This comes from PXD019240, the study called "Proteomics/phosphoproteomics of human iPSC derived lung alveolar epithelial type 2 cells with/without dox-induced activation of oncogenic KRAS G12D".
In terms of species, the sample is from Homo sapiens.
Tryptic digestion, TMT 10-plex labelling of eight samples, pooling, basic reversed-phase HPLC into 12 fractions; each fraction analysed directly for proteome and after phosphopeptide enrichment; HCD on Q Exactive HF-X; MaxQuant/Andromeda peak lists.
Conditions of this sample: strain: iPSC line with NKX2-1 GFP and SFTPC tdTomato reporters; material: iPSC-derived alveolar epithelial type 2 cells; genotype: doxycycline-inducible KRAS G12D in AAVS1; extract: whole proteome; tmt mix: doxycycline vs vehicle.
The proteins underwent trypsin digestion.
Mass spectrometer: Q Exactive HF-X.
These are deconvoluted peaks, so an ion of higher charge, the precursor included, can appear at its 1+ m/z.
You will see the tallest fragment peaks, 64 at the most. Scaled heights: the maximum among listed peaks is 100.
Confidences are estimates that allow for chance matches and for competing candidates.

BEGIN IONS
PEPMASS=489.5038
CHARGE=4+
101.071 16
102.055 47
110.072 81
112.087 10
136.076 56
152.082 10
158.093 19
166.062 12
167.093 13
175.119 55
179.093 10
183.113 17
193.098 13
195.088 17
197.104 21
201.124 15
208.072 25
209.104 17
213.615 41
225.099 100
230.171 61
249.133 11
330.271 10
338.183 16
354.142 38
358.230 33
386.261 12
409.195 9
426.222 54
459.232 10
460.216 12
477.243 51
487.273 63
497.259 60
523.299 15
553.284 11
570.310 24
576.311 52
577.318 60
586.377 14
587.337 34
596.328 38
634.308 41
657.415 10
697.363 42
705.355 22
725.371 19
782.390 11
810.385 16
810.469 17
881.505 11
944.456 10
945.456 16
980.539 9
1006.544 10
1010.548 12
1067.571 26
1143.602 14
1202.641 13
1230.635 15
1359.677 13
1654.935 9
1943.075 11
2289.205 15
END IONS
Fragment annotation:
  175.119 y1+
  426.222 y4+
  213.615 y4++
  497.259 y5+
  249.133 y5++
  596.328 y6+
  725.371 y7+
  945.456 y9+
  225.099 b2+
  354.142 b3+
  810.469 b5+
  881.505 b6+
  1010.548 b7+
  1067.571 b8+
  1230.635 b9+
  1359.677 b10+
  158.093 y1-NH3+
  409.195 y4-NH3+
  197.104 a2+
  1202.641 a9+
  167.093 internal HG-CO
  195.088 internal HG
  209.104 internal AH
  586.377 internal EVK[TMT6plex]
  657.415 internal EVK[TMT6plex]A
  102.055 E immonium
  110.072 H immonium
  112.087 R-NH3 immonium
  136.076 Y immonium
  230.171 intact tag
Sequence: SHEVK[TMT6plex]AEGYEVAHGGR - 99%
Elemental formula: C81[13C]4H132N25[15N]O27; Mass error: +0.1 ppm; Bonds covered: 11 of 15; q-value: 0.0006